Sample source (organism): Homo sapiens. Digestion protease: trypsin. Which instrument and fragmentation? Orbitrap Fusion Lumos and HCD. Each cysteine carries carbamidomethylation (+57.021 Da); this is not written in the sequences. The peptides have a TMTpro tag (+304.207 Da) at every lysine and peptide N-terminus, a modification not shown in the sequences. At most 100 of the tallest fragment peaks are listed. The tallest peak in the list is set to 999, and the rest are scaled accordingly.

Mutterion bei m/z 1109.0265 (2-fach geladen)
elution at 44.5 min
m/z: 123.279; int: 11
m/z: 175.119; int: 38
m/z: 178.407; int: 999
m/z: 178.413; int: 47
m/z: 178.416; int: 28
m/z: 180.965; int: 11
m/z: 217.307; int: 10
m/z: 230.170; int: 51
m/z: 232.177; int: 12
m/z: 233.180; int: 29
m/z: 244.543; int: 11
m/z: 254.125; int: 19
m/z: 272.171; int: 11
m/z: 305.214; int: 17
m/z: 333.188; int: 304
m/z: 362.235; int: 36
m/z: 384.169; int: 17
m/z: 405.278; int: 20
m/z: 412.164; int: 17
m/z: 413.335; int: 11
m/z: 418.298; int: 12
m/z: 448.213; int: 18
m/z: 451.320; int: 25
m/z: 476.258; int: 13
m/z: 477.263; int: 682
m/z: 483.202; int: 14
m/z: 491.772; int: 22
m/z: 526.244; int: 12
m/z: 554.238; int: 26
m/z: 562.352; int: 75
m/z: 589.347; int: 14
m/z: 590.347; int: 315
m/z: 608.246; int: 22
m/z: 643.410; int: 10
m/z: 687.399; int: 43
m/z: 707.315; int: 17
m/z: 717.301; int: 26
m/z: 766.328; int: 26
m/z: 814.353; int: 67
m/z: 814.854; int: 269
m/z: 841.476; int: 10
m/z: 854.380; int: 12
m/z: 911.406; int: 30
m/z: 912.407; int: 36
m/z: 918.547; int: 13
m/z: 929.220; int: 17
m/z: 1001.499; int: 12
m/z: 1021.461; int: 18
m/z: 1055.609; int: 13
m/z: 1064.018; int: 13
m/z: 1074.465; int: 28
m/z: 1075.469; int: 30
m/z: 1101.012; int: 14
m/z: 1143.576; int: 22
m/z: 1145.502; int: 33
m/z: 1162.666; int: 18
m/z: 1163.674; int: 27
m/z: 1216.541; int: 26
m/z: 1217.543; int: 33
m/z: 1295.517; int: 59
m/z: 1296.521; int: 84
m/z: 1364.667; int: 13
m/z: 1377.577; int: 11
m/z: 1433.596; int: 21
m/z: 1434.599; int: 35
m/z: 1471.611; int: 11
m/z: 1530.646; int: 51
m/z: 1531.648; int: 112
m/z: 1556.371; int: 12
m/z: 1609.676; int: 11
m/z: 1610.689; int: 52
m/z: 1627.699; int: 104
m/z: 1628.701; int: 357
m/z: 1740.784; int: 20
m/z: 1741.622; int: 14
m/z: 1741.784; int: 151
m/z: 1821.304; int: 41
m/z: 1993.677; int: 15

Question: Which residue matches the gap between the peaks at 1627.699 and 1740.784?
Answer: The gap comes to 113.085. The residue that fits is leucine or isoleucine (L/I), residue mass 113.084.

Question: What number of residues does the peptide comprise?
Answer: 18 residues.

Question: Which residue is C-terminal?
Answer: R, that is, arginine.

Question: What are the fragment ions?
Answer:
- y(1) +R, 175.119
- y(3) +GT, 333.188
- y(4) +D, 448.213
- y(5) +C, 608.246
- y(6) +V, 707.315
- y(7) +F, 854.380
- y(8) +G, 911.406
- y(9) +Y, 1074.465
- y(10) +A, 1145.502
- y(11) +A, 1216.541
- y(13) +GC, 1433.596
- y(13)^2, 717.301
- y(14) +P, 1530.646
- y(15) +P, 1627.699
- y(15)^2, 814.353
- y(16) +I, 1740.784
- b(1) +G, 362.235
- b(2) +D, 477.263
- b(3) +I, 590.347
- b(4) +P, 687.399
- b(6) +PG, 841.476
- b(7) +C, 1001.499
- b(9) +AA, 1143.576
- y(15)-H2O, 1609.676
- a(3), 562.352
- internal PPGC, 412.164
- internal PPGCA, 483.202
- internal PPGCAA, 554.238
- tag ion, 305.214
- y(9) isotope, 1075.469
- y(11) isotope, 1217.543
- y(13) isotope, 1434.599

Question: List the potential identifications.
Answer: GDIPPGCAAYGFVCDGTR
Confidence: very strong